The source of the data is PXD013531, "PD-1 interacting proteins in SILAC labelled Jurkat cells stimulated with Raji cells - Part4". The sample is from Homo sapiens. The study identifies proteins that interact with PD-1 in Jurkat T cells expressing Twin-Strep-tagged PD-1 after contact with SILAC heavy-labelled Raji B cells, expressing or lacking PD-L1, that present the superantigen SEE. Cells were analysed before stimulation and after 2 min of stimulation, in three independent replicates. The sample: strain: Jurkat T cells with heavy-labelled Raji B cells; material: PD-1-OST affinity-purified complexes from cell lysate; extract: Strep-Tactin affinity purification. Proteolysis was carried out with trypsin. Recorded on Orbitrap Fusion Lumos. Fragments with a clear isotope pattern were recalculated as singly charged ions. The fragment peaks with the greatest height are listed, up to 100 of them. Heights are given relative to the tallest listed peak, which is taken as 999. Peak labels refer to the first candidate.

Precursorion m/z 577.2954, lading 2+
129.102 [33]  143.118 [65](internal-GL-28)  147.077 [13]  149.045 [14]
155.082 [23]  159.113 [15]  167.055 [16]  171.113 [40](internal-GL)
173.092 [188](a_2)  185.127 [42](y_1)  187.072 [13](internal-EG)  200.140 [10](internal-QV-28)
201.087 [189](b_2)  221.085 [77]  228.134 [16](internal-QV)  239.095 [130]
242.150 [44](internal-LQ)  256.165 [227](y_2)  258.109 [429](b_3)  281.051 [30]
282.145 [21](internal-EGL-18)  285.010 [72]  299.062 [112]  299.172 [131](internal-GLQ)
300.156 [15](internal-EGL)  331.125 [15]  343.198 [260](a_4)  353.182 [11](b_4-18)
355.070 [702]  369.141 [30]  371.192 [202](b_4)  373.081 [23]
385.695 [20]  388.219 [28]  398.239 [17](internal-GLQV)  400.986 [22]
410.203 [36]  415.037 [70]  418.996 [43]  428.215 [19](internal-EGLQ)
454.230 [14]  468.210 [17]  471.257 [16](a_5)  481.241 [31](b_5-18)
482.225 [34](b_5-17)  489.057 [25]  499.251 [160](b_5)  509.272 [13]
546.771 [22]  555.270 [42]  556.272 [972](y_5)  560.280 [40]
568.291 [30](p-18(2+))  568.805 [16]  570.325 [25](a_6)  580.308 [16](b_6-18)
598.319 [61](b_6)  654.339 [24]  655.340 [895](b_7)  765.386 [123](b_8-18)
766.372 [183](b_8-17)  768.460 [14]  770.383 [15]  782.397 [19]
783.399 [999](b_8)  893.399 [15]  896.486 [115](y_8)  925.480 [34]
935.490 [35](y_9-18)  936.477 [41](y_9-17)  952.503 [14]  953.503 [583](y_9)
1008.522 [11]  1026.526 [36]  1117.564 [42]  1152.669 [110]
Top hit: AEGLQVGQDAR(+10.01)
How sure: almost certain
Explained intensity: 75% | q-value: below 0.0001 | Neutral mass: 1152.576 Da